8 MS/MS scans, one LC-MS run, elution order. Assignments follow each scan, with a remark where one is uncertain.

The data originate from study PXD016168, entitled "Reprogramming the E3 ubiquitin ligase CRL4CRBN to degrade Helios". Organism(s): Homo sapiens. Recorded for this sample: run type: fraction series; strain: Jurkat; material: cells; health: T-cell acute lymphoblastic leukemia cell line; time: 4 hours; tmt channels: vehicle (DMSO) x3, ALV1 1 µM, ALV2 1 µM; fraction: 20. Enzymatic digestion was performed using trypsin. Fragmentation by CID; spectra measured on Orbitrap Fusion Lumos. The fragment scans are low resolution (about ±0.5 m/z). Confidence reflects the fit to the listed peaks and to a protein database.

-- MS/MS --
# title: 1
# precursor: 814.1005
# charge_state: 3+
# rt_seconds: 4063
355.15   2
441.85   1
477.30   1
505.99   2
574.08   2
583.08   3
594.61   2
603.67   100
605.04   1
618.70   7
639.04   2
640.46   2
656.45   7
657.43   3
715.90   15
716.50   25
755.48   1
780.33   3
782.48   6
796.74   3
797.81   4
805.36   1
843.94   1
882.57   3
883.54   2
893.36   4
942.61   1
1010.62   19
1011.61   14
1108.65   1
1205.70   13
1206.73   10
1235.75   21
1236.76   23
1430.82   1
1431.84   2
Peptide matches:
#1 [TMT6plex]-IGQQPQ[Deamidated]QPGAPPQQDYTK[TMT6plex]	30%
#2 [TMT6plex]-IGQQ[Deamidated]PQQPGAPPQQDYTK[TMT6plex]	25%
#3 [TMT6plex]-IGQ[Deamidated]QPQQPGAPPQQDYTK[TMT6plex]	25%
#4 [TMT6plex]-IGQQPQQ[Deamidated]PGAPPQQDYTK[TMT6plex]	15%
Positional isomers that this scan does not fully resolve.
Ions assigned under the best match: y8(2+) (603.67) | b10 (1235.75) | b7 (1010.62) | y11(2+) (715.90) | y6 (1011.61) | y8 (1205.70) | y8 M+1 (1206.73) | b4 (656.45) | b10(2+) (618.70) | y14(2+) (893.36) | b9(2+) (583.08) | y12(2+) (780.33) | b4 M+1 (657.43) | b6 (882.57) | b7(2+) (505.99) | y3 (640.46) | y7 (1108.65) | y11 (1430.82) | y4 (755.48)

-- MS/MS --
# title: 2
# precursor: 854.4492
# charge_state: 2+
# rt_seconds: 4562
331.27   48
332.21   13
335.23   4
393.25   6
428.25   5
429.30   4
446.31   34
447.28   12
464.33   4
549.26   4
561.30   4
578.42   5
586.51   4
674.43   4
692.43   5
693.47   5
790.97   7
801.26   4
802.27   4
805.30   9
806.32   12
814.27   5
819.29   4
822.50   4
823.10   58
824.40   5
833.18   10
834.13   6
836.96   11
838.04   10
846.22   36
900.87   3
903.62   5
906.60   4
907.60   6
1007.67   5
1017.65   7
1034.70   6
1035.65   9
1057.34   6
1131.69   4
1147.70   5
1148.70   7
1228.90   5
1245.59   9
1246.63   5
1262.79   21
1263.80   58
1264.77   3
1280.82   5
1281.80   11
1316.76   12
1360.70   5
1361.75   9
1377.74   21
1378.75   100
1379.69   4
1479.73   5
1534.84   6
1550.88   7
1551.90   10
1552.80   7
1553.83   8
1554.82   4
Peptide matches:
#1 [TMT6plex]-YANNLTQLDN[Deamidated]GVR	99%
Matched intensity: 30% | Cleavages seen: 10 of 12 | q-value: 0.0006
Ions assigned: y3 (331.27) | y4 (446.31) | b9 (1262.79) | b10 (1377.74) | y4 M+1 (447.28) | b5 (805.30) | b9-NH3 (1245.59) | b7-NH3 (1017.65) | b1 (393.25) | b7 (1034.70) | b10-NH3 (1360.70) | b8 (1147.70) | b4 (692.43) | y4-H2O (428.25) | b3 (578.42) | y8 (903.62) | b9-NH3 M+1 (1246.63) | b2 (464.33) | b6 (906.60)

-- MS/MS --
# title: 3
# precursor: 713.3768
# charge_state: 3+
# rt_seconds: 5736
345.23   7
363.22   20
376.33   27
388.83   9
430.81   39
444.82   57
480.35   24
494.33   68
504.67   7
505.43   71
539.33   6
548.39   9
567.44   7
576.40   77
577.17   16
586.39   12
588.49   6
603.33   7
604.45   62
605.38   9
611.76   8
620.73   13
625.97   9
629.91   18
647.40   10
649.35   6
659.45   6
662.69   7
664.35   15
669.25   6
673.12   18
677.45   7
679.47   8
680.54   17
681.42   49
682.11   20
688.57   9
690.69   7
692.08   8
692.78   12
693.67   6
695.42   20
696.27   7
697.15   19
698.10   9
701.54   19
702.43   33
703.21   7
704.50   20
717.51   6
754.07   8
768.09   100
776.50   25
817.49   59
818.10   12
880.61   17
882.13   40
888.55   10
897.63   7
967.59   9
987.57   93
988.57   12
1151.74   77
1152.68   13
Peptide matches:
#1 [TMT6plex]-N[Deamidated]GHEGYVPSSYLVEK[TMT6plex]	98%
Matched intensity: 65% | Cleavages seen: 11 of 14 | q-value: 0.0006
Ions assigned: b12(2+) (768.09) | b7 (987.57) | y8 (1151.74) | y8(2+) (576.40) | y2 (505.43) | b7(2+) (494.33) | y3 (604.45) | b13(2+) (817.49) | b6(2+) (444.82) | b14(2+) (882.13) | b11-H2O(2+) (702.43) | y1 (376.33) | b5(2+) (363.22) | b10(2+) (629.91) | y5 (880.61) | y8 M+1 (1152.68) | b9(2+) or y3-H2O (586.39) | b7 M+1 (988.57) | b6 or y14-H2O(2+) (888.55) | y3 M+1 (605.38) | y9(2+) (625.97) | y6 (967.59) | y14(2+) (897.63) | y8-H2O(2+) (567.44) | b1 (345.23) | y4 (717.51) | b3 (539.33)

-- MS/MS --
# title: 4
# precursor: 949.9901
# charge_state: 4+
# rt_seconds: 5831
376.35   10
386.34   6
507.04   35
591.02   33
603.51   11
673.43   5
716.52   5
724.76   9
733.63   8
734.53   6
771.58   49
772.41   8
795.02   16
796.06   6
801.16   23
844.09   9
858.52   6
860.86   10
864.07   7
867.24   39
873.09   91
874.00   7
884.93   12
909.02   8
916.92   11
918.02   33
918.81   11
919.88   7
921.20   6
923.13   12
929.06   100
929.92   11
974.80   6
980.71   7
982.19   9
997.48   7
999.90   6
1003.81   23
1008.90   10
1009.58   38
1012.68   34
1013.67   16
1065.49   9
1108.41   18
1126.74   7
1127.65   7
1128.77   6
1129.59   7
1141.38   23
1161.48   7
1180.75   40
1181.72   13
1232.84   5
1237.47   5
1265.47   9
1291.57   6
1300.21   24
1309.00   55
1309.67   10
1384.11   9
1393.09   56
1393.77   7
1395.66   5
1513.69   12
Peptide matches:
#1 [TMT6plex]-SRPEAVSHPLNTVTEDMYTN[Deamidated]GSPAPGSPAQVK[TMT6plex]	25%
#2 [TMT6plex]-SRPEAVSHPLN[Deamidated]TVTEDMYTNGSPAPGSPAQVK[TMT6plex]	10%
Positional isomers that this scan does not fully resolve.
Ions assigned under the best match: b24(2+) (1393.09) | b22(2+) (1309.00) | y5 (771.58) | y10 (1180.75) | b27(3+) (1009.58) | y8(2+) (507.04) | y8 (1012.68) | y16(2+) (918.02) | y10(2+) (591.02) | b22-H2O(2+) (1300.21) | b31(3+) (1141.38) | b30(3+) (1108.41) | y8 M+1 (1013.67) | y10 M+1 (1181.72) | b27(2+) (1513.69) | y3 (603.51) | y1 (376.35) | b16(2+) (982.19) | b21(2+) (1265.47) | y5 M+1 (772.41) | y16-H2O(2+) (909.02) | y6 (858.52) | b20(2+) (1237.47)

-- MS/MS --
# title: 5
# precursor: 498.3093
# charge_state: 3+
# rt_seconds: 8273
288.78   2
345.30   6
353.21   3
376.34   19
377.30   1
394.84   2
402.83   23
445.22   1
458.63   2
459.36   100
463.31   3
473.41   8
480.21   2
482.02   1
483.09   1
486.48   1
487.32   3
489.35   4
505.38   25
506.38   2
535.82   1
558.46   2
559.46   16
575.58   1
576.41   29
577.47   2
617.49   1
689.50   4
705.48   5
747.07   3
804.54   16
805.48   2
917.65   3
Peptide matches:
#1 [TMT6plex]-LAYQVLAEK[TMT6plex]	99%
Matched intensity: 49% | Cleavages seen: 5 of 8 | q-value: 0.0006
Ions assigned: y3 (576.41) | y2 (505.38) | b5(2+) (402.83) | y1 (376.34) | b5 (804.54) | y4(2+) (345.30) | b4 (705.48) | y4 (689.50) | b6 (917.65) | b4(2+) (353.21) | y2-H2O (487.32) | y5(2+) (394.84) | y3-H2O (558.46) | b5 M+1 (805.48) | y2 M+1 (506.38) | y1 M+1 (377.30)

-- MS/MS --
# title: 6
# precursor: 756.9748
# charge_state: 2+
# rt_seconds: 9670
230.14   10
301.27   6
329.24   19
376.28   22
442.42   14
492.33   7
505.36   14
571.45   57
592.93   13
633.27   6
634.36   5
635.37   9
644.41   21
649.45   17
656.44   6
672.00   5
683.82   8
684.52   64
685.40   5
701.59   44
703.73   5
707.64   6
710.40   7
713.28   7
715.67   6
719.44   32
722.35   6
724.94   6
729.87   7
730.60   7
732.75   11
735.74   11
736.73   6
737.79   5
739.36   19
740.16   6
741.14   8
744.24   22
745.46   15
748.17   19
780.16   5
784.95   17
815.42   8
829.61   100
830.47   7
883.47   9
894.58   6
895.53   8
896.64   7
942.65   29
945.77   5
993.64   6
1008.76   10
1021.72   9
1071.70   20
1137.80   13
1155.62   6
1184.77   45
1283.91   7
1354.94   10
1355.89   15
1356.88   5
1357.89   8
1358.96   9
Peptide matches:
#1 [TMT6plex]-VIELPNIQ[Deamidated]K[TMT6plex]	99%
Matched intensity: 51% | Cleavages seen: 7 of 8 | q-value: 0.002
Ions assigned: y5 (829.61) | b4 (684.52) | b3 (571.45) | y8 (1184.77) | y6 (942.65) | y1 (376.28) | y7 (1071.70) | b1 (329.24) | precursor-H2O(2+) (748.17) | y2 (505.36) | b2 (442.42) | b8 (1137.80) | y8(2+) (592.93) | b7 (1008.76) | b6 (895.53) | y5 M+1 (830.47) | a1 (301.27) | a4 (656.44) | b4 M+1 (685.40)

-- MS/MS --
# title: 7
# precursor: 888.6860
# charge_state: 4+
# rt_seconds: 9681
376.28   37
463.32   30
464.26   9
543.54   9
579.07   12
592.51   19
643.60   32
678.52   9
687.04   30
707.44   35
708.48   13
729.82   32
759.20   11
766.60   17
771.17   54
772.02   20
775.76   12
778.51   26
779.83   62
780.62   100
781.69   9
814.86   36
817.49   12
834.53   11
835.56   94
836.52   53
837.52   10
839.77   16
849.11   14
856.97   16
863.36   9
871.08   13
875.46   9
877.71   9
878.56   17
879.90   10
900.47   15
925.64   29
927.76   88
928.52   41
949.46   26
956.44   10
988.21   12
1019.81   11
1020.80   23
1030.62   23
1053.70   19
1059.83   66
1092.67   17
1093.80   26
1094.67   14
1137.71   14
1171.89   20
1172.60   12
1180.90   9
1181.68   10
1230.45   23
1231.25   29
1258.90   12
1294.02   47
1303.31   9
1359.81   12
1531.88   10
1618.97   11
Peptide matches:
#1 [TMT6plex]-DHASSM[Oxidation]PNAESWPVVGQFSSVGSLGADESK[TMT6plex] at M+1	70%
#2 [TMT6plex]-DHASSM[Oxidation]PN[Deamidated]AESWPVVGQFSSVGSLGADESK[TMT6plex]	25%
Deamidation and a 13C precursor both add about 1 Da.
Ions assigned under the best match: y6 (835.56) | b15(2+) (927.76) | b12(2+) (779.83) | y6 M+1 (836.52) | y1 (376.28) | y4 (707.44) | b10(2+) (643.60) | b11(2+) (687.04) | y2 (463.32) | y5 (778.51) | b18(2+) (1093.80) | b21(2+) (1230.45) | y3 (592.51) | y9 (1092.67) | y4 M+1 (708.48) | y6-H2O (817.49) | y18-H2O(2+) (988.21) | b9(2+) (579.07) | b22(2+) (1258.90) | b16(2+) (956.44) | b20(2+) (1180.90) | b8(2+) (543.54)

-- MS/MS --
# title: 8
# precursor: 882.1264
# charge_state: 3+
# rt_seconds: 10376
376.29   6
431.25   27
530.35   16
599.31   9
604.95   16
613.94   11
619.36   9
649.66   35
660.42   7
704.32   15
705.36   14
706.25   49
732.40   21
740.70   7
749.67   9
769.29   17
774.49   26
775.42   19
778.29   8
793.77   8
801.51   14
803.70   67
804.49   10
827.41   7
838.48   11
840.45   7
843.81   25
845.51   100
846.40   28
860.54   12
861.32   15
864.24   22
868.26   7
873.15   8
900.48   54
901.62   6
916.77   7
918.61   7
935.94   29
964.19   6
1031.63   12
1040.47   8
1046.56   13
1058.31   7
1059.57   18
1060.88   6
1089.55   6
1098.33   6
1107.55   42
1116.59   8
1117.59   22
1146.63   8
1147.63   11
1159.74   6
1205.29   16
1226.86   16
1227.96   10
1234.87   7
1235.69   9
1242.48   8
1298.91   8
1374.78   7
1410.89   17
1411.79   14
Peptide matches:
#1 [TMT6plex]-NAPSPAATSSIAISGMIADEVQQR at M+1	65%
#2 [TMT6plex]-N[Deamidated]APSPAATSSIAISGMIADEVQQR	25%
Deamidation and a 13C precursor both add about 1 Da.
Ions assigned under the best match: y7 (845.51) | b17(2+) (900.48) | b13(2+) (706.25) | b21(2+) (1107.55) | b12(2+) (649.66) | b18(2+) (935.94) | y7 M+1 (846.40) | y3 (431.25) | y6 (774.49) | b16(2+) (843.81) | b13 (1410.89) | y4 (530.35) | b13 M+1 (1411.79) | b11(2+) (613.94) | b7 (838.48) | b14(2+) (749.67) | b4 (599.31) | b15(2+) (778.29) | y10 (1146.63) | b14-H2O(2+) (740.70) | y7-H2O (827.41) | b21-H2O(2+) (1098.33) | y9 (1089.55)